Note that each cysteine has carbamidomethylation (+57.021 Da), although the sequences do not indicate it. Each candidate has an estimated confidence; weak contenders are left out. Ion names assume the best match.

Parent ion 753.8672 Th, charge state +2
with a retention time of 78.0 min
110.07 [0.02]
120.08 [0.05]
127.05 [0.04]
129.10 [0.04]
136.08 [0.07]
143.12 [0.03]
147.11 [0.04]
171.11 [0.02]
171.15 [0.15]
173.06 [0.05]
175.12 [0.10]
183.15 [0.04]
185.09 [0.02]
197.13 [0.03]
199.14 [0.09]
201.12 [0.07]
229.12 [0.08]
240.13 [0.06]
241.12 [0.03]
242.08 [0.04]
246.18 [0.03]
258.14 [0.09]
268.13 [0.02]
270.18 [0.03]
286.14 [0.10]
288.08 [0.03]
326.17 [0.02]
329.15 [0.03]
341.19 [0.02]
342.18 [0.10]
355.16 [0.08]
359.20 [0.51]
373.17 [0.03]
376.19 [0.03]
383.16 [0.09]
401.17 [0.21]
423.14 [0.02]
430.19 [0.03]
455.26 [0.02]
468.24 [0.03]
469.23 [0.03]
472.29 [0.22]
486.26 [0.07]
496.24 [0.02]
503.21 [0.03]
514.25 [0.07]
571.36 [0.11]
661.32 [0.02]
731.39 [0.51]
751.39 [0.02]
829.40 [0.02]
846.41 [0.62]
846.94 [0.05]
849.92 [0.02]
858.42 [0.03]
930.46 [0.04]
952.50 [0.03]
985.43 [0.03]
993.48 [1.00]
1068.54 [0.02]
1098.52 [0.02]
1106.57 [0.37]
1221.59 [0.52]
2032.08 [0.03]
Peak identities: y1 = 175.12 | y3 = 359.20 | y4 = 472.29 | y5 = 571.36 | y6 = 731.39 | y7 = 846.41 | y8 = 993.48 | y9 = 1106.57 | y10 = 1221.59 | b2 = 173.06 | b3 = 286.14 | b4 = 401.17 | b5 = 514.25 | b6 = 661.32 | y3-H2O = 341.19 | y3-NH3 = 342.18 | y4-NH3 = 455.26 | b3-H2O = 268.13 | b4-H2O = 383.16 | b5-H2O = 496.24 | a3 = 258.14 | a4 = 373.17 | a5 = 486.26 | internal GI-CO = 143.12 | internal GI = 171.11 | internal PS = 185.09 | internal ID-CO = 201.12 | internal ID = 229.12 | internal DLF = 376.19 | internal FDC = 423.14 | F immonium = 120.08
Possible sequences: {"N[Deamidated]GIDLFDCVLPSR": 0.99}
PTMs: deamidation on N1
Molecular formula: C65H103N17O22S
Calculated monoisotopic mass: 1505.7184 Da
Mass error: +0.9 ppm
Residues whose order the peaks leave open: N1-G2, P11-S12

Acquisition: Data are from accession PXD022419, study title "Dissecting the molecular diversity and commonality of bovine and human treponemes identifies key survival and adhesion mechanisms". Conditions of this sample: organism: Treponema phagedenis; material: cell pellet. Protease for the digest: trypsin. Recorded on Q Exactive.